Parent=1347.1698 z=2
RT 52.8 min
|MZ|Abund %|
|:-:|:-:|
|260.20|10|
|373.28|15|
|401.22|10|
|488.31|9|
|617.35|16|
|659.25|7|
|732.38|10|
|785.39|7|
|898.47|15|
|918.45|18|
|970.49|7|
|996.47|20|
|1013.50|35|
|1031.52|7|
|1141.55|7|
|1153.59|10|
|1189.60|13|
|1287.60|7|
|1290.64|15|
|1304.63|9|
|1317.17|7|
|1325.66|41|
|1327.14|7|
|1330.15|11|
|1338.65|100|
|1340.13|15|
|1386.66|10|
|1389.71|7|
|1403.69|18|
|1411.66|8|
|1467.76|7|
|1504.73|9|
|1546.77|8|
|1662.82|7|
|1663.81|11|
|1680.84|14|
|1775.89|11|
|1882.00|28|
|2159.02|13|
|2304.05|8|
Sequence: [+43.0058]-RAEISNAIDQYVTGTIGEDEDLIK, 99%
Calculated monoisotopic mass: 2692.3192 Da | Mass error: +2.2 ppm | Cleavages seen: 14 of 23 | Neutral mass: 2692.325 Da
Fragment matches: 260.20 is y2 | 373.28 is y3 | 488.31 is y4 | 617.35 is y5 | 732.38 is y6 | 785.39 is b7 | 898.47 is b8 | 918.45 is y8 | 996.47 is b9-NH3 | 1013.50 is b9 | 1031.52 is y9 | 1141.55 is b10 | 1189.60 is y11 | 1287.60 is b11-NH3 | 1290.64 is y12 | 1304.63 is b11 | 1338.65 is prec-NH3++ | 1386.66 is b12-NH3 | 1389.71 is y13 | 1403.69 is b12 | 1504.73 is b13 | 1662.82 is b15 | 1663.81 is y15-NH3 | 1680.84 is y15 | 1775.89 is b16 | 2304.05 is b21-NH3

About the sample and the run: This one is from Homo sapiens. Sample details: run type: fraction series; material: cell lysate tryptic digest; method: 2D SCX-RP UHPLC-MS/MS, short gradients; fraction: SCX 10 mM salt step. Proteins were proteolysed with trypsin. Fragmentation was done with HCD.